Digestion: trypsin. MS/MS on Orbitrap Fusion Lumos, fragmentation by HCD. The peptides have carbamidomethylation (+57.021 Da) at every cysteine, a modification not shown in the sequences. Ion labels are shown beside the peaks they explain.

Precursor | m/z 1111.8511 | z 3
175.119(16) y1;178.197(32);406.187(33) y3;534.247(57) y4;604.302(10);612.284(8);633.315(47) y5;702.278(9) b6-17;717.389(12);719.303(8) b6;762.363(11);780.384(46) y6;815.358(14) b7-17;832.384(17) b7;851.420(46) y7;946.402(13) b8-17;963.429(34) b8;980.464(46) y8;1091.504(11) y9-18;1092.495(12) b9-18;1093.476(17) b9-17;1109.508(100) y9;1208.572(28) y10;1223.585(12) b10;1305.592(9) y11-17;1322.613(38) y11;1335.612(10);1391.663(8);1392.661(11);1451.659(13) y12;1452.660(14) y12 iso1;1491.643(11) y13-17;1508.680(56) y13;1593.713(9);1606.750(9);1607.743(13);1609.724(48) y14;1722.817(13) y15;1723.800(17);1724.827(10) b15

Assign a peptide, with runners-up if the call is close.
FAQENELMFLETSALTGENVEEAFVQCAR (prob. 99%)

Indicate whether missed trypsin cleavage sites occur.
No missed cleavages.